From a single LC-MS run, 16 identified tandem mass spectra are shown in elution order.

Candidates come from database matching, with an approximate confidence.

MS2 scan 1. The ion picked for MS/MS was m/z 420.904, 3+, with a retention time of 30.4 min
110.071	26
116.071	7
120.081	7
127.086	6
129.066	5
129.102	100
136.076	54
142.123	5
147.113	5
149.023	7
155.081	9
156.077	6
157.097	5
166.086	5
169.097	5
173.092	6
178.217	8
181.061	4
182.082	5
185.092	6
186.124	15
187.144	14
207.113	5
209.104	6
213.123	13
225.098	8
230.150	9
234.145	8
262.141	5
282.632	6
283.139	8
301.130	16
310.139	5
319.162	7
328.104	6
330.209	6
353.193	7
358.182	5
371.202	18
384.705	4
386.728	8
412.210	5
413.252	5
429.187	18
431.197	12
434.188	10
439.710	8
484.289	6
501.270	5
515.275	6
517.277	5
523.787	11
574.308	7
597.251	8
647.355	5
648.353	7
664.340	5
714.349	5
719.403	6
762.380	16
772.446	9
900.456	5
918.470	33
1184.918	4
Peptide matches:
* ITKGVDYIHSK [0.99]
Labelled peaks:
mz,ion
110.07,immonium H
129.10,y1-H2O+
136.08,immonium Y
147.11,y1+
187.14,a2+
234.15,y2+
353.19,y3-H2O+
371.20,y3+
484.29,y4+
515.28,y9-NH3++
523.79,y9++
574.31,y10++
647.36,y5+
762.38,y6+
900.46,y8-H2O+
918.47,y8+

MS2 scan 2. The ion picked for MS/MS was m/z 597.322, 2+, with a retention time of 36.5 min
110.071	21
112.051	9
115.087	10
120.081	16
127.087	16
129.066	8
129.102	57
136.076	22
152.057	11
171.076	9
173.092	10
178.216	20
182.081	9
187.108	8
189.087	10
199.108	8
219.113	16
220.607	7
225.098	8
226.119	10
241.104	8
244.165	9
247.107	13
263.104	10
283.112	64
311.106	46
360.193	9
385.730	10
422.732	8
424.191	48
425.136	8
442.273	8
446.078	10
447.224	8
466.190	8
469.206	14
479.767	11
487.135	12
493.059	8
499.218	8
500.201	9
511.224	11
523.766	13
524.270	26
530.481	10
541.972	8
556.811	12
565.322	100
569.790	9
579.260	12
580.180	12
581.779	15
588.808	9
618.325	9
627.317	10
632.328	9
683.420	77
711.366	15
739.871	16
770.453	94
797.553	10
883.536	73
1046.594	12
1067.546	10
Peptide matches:
* M[Oxidation]YLSPVRSPK [0.99]
Labelled peaks:
mz,ion
129.10,y1-H2O+
136.08,immonium Y
244.17,y2+
247.11,b2-CH4SO+
283.11,a2+
311.11,b2+
360.19,b3-CH4SO+
385.73,y7++
424.19,b3+
442.27,y8++
447.22,b4-CH4SO+
511.22,b4+
524.27,b9++
565.32,prec-CH4SO++
588.81,prec-NH3++
683.42,y6+
770.45,y7+
883.54,y8+
1046.59,y9+

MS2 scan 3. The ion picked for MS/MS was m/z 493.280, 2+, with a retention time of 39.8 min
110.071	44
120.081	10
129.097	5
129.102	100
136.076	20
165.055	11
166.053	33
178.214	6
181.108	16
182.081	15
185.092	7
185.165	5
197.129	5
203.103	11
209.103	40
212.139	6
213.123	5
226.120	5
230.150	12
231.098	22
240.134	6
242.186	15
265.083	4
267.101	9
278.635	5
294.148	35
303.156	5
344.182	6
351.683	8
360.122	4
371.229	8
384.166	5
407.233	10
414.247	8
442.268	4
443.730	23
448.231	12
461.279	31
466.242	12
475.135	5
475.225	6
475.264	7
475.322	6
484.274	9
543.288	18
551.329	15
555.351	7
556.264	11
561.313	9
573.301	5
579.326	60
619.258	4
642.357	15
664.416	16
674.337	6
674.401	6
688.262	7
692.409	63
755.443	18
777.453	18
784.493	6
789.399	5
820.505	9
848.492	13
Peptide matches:
* HAGSLLLKM[Oxidation] [0.99]
Labelled peaks:
mz,ion
110.07,immonium H
166.05,y1+
181.11,a2+
209.10,b2+
230.15,y2-CH4SO+
242.19,internal-LK
294.15,y2+
371.23,internal-GSLL
407.23,y3+
448.23,b5-H2O+
461.28,prec-CH4SO++
466.24,b5+
484.27,prec-H2O++
551.33,a6+
561.31,b6-H2O+
579.33,b6+
664.42,a7+
674.40,b7-H2O+
692.41,b7+
777.45,y7+
784.49,y8-CH4SO+
820.51,b8+
848.49,y8+

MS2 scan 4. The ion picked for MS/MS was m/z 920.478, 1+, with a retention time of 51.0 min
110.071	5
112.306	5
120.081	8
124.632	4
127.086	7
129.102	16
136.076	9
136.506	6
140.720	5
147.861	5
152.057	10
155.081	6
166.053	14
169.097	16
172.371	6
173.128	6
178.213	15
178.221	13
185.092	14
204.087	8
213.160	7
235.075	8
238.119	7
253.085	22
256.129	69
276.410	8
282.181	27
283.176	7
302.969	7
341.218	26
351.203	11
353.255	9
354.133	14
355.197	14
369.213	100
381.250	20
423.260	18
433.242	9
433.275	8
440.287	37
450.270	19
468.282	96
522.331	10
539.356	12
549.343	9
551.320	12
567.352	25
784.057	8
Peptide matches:
* SPALVVTSM[Oxidation] [0.99]
Labelled peaks:
mz,ion
166.05,y1+
169.10,internal-PA
185.09,b2+
213.16,internal-LV
235.08,y2-H2O+
253.09,y2+
256.13,b3+
282.18,internal-PAL
341.22,a4+
351.20,b4-H2O+
354.13,y3+
369.21,b4+
381.25,internal-PALV
440.29,a5+
450.27,b5-H2O+
468.28,b5+
539.36,a6+
549.34,b6-H2O+
567.35,b6+

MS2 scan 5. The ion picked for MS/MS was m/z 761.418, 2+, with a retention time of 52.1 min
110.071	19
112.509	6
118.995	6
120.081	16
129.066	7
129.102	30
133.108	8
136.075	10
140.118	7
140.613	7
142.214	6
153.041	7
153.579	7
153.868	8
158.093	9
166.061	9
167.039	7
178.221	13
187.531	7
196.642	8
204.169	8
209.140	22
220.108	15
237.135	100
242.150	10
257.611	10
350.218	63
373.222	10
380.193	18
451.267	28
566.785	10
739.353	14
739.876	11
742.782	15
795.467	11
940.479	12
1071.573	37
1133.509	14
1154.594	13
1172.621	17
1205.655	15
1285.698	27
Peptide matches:
* VHLTPEEKTAVNAL [0.90]
Labelled peaks:
mz,ion
110.07,immonium H
209.14,a2+
237.14,b2+
350.22,b3+
451.27,b4+
1071.57,y10+
1154.59,y11-H2O+
1172.62,y11+
1205.66,b11+
1285.70,y12+

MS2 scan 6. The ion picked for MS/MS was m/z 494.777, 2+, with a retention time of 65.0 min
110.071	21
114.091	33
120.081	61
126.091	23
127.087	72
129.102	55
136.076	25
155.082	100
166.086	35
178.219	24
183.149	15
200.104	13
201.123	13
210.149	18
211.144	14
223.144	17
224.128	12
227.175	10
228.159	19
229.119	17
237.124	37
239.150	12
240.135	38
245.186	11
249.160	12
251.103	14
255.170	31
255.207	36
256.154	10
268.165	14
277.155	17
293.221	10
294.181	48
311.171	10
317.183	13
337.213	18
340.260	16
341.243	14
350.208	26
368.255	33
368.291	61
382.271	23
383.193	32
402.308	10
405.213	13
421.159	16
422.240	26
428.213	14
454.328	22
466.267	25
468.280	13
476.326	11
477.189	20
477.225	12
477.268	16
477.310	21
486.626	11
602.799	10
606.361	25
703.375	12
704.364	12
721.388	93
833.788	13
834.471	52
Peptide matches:
* GPIDLAQKF [0.99]
Labelled peaks:
mz,ion
120.08,immonium F
127.09,a2+
155.08,b2+
166.09,y1+
183.15,internal-PI-CO
200.10,internal-AQ
201.12,internal-ID-CO
211.14,internal-PI
229.12,internal-ID
268.17,b3+
277.16,y2-NH3+
294.18,y2+
383.19,b4+
405.21,y3-NH3+
422.24,y3+
428.21,internal-DLAQ
466.27,y8++
606.36,y5+
703.38,y6-H2O+
704.36,y6-NH3+
721.39,y6+
834.47,y7+

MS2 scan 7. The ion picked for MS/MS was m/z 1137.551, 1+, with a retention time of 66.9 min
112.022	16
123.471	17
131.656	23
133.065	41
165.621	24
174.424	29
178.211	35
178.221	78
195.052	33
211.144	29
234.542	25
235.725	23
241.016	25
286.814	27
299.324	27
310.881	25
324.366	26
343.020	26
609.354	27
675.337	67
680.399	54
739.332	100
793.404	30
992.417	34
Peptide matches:
* LPTSPLAM[Oxidation]EY [0.90]
Labelled peaks:
mz,ion
211.14,b2+
609.35,b6+
675.34,y6-CH4SO+
680.40,b7+
739.33,y6+

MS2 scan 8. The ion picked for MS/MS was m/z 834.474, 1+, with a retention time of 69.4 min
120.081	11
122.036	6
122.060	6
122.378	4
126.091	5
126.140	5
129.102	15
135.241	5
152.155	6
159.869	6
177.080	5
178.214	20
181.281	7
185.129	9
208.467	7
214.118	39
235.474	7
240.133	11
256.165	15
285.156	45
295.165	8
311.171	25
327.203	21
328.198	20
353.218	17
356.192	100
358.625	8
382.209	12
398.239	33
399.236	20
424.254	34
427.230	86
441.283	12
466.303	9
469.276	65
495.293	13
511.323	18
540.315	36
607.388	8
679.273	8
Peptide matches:
* AAAAAALLY [0.95]
Labelled peaks:
mz,ion
214.12,b3+
256.17,internal-AAL
285.16,b4+
295.17,y2+
327.20,internal-AAAL
328.20,a5+
356.19,b5+
399.24,a6+
427.23,b6+
540.32,b7+

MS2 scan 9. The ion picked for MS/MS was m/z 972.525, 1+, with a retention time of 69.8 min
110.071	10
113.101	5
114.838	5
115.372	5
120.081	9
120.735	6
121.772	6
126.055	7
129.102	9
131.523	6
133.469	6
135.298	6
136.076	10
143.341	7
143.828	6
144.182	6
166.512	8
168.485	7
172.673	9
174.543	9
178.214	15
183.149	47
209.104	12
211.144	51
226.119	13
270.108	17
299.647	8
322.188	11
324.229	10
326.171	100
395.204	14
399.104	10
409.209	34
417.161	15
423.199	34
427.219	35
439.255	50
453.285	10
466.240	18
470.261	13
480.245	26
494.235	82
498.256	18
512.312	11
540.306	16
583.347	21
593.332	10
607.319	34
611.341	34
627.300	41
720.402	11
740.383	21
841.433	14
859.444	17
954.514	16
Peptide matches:
* LPLDTAETL [0.99]
Labelled peaks:
mz,ion
183.15,a2+
211.14,b2+
324.23,b3+
326.17,internal-PLD
417.16,internal-DTAE
427.22,internal-PLDT
439.26,b4+
498.26,internal-PLDTA
512.31,a5+
540.31,b5+
583.35,a6+
593.33,b6-H2O+
611.34,b6+
627.30,internal-PLDTAE
740.38,b7+
841.43,b8+
859.44,y8+
954.51,prec-H2O+

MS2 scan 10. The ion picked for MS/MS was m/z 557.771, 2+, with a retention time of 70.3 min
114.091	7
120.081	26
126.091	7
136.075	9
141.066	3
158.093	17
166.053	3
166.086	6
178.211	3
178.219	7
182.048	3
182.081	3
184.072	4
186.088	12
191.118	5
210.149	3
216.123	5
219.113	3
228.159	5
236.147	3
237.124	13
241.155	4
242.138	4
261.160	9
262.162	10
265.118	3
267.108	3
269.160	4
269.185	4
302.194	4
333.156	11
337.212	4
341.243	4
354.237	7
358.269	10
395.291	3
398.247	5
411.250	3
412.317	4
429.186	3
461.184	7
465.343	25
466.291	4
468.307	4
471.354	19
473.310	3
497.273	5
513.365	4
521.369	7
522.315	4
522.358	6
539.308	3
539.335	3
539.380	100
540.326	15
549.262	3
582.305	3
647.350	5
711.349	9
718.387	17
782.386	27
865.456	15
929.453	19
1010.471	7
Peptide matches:
* NAFAEM[Oxidation]LRF [0.99]
Labelled peaks:
mz,ion
120.08,immonium F
158.09,a2+
166.09,y1+
186.09,b2+
333.16,b3+
549.26,prec-NH3++
582.31,y4+
647.35,y5-CH4SO+
711.35,y5+
718.39,y6-CH4SO+
782.39,y6+
865.46,y7-CH4SO+
929.45,y7+

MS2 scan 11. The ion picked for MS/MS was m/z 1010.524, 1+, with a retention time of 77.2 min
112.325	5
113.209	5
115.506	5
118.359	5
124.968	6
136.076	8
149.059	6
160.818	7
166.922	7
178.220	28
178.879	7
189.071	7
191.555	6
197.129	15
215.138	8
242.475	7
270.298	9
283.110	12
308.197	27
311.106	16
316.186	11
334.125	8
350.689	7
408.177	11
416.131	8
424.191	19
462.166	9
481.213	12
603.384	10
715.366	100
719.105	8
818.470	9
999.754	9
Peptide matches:
* M[Oxidation]YLGITPSI [0.98]
Labelled peaks:
mz,ion
136.08,immonium Y
283.11,a2+
311.11,b2+
316.19,y3+
424.19,b3+
481.21,b4+

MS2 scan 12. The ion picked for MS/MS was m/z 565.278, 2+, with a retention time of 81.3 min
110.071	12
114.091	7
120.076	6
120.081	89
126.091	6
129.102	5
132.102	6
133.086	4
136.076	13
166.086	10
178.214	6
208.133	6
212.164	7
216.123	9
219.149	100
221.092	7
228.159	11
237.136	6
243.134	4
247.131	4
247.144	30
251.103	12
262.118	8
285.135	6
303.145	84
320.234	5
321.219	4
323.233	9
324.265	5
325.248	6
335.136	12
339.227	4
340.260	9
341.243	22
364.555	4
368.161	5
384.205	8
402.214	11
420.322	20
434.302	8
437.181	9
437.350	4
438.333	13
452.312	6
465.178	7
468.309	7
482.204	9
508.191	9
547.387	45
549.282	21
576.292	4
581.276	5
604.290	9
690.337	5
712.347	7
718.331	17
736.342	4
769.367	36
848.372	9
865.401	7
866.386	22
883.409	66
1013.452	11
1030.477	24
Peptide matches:
* VFNGYFVHF [0.99]
Labelled peaks:
mz,ion
110.07,immonium H
120.08,immonium F
136.08,immonium Y
166.09,y1+
219.15,a2+
221.09,internal-GY
237.14,internal-VH
247.14,b2+
262.12,internal-FN
285.14,y2-H2O+
303.15,y2+
335.14,internal-NGY
368.16,internal-GYF
384.21,y3-H2O+
402.21,y3+
482.20,internal-FNGY
549.28,y4+
581.28,b5+
712.35,y5+
769.37,y6+
866.39,y7-NH3+
883.41,y7+
1013.45,y8-NH3+
1030.48,y8+

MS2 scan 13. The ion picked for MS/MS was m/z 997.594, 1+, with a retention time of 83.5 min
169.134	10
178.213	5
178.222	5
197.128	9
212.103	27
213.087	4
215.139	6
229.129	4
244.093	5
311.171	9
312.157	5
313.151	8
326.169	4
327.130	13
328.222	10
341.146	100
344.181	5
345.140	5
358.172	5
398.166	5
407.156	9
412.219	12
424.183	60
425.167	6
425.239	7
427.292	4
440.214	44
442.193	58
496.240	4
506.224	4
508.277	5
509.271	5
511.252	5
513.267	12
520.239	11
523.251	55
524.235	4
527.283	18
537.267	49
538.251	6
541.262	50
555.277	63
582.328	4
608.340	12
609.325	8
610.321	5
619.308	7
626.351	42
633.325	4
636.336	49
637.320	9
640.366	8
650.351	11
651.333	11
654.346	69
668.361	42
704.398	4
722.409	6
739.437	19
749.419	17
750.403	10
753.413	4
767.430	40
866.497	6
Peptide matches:
* VPNETIIVL [0.98]
Labelled peaks:
mz,ion
169.13,a2+
197.13,b2+
311.17,b3+
326.17,internal-ETI-H2O
327.13,internal-NET-H2O
328.22,internal-TII
341.15,internal-PNE
344.18,internal-ETI
345.14,internal-NET
412.22,a4+
427.29,internal-TIIV
440.21,b4+
442.19,internal-PNET
513.27,a5+
523.25,b5-H2O+
524.24,b5-NH3+
541.26,b5+
555.28,internal-PNETI
626.35,a6+
636.34,b6-H2O+
637.32,b6-NH3+
654.35,b6+
668.36,internal-PNETII
739.44,a7+
749.42,b7-H2O+
750.40,b7-NH3+
767.43,b7+
866.50,b8+

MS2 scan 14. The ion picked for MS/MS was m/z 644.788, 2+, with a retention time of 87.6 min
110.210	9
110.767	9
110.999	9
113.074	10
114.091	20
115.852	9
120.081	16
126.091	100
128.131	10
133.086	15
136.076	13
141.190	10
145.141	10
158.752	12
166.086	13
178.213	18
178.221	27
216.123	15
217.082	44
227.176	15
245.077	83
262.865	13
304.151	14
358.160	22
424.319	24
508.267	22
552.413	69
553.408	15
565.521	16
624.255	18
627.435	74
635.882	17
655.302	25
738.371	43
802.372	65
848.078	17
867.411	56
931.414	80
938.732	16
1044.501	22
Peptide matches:
* DEIEFM[Oxidation]WRF [0.99]
Labelled peaks:
mz,ion
120.08,immonium F
166.09,y1+
217.08,a2+
245.08,b2+
358.16,b3+
508.27,y3+
655.30,y4+
738.37,y5-CH4SO+
802.37,y5+
867.41,y6-CH4SO+
931.41,y6+
1044.50,y7+

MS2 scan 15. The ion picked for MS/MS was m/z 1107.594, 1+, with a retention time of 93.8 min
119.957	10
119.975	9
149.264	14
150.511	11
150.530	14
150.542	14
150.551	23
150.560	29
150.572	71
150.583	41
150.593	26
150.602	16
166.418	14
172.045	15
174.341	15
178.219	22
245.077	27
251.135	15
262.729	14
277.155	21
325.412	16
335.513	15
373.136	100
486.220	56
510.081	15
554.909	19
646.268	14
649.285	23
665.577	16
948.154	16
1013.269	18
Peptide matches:
* DEQIYIITL [0.95]
Labelled peaks:
mz,ion
245.08,b2+
373.14,b3+
486.22,b4+
649.29,b5+

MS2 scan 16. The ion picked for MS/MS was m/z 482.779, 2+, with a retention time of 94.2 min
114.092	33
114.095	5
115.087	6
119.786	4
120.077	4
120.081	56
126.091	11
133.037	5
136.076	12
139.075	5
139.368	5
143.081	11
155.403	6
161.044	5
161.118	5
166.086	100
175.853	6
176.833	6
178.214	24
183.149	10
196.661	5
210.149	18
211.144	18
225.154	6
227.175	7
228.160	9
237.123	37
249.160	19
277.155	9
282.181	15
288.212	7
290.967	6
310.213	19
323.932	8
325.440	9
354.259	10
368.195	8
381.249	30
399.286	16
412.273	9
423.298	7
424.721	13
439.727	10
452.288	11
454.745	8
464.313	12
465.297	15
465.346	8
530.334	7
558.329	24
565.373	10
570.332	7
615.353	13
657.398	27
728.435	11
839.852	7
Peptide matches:
* LPAYLVAAF [0.85]
* IYAPLVAAF [0.10]
More than one peptide fits the precursor and some of the fragments.
Labelled peaks, assuming the first:
mz,ion
115.09,internal-AA-CO
120.08,immonium F
136.08,immonium Y
143.08,internal-AA
166.09,y1+
183.15,a2+
211.14,b2+
237.12,y2+
249.16,internal-YL-CO
277.16,internal-YL
282.18,b3+
530.33,a5+
558.33,b5+
615.35,internal-PAYLVA
657.40,b6+
728.44,b7+

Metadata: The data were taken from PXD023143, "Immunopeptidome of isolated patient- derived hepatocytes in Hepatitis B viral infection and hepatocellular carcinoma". The sample derives from Homo sapiens. Experimental condition: extract: HLA-I bound peptides (immunoprecipitation). The spectra come from peptides that were not subjected to protease digestion. Tandem mass spectra were obtained on Orbitrap Fusion Lumos by means of HCD fragmentation.